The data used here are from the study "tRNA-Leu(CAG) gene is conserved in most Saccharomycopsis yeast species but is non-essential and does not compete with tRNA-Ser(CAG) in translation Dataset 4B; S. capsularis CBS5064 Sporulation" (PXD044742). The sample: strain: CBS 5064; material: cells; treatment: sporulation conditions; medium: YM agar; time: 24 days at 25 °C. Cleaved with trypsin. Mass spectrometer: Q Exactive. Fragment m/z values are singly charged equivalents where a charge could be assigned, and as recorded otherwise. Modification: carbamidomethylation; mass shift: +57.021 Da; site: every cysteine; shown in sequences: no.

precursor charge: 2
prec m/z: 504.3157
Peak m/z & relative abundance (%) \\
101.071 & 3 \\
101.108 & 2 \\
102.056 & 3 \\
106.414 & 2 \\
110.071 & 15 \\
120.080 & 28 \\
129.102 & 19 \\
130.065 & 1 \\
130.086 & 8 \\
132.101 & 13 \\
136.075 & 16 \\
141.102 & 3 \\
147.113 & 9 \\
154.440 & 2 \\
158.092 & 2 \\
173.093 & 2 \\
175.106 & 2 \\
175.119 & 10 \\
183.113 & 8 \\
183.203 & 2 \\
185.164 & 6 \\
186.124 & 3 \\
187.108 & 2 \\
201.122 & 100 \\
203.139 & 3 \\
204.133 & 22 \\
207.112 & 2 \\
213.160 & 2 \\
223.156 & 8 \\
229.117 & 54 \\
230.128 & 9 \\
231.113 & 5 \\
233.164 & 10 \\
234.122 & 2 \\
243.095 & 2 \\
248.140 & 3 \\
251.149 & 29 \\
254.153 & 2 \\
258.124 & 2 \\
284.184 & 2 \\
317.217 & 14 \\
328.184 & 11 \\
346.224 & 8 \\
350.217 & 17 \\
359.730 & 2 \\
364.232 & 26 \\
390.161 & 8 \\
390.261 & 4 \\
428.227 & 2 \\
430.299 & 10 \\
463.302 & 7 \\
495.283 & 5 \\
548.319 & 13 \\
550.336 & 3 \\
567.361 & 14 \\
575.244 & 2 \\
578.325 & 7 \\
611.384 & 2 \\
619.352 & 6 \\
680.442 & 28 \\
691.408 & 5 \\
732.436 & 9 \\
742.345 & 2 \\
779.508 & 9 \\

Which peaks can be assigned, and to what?
147.113 is y_1 +K; 204.133 is y_2 +G; 317.217 is y_3 +I; 430.299 is y_4 +I; 567.361 is y_5 +H; 284.184 is y_5^2+; 680.442 is y_6 +L; 779.508 is y_7 +V; 390.261 is y_7^2+; 229.117 is b_2 +DL; 328.184 is b_3 +V; 578.325 is b_5 +LH; 691.408 is b_6 +I; 129.102 is y_1-18; 130.086 is y_1-17; 186.124 is y_2-18; 187.108 is y_2-17; 550.336 is y_5-17; 201.122 is a_2; 185.164 is int LV-28; 213.160 is int LV; 223.156 is int LH-28; 251.149 is int LH; 350.217 is int VLH; 364.232 is int LHI; 463.302 is int LVLH; 101.108 is K immonium; 110.071 is H immonium

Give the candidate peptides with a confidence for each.
DLVLHIIGK
Posterior probability: 0.99

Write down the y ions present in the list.
y1, y2, y3, y4, y5, y6 and y7.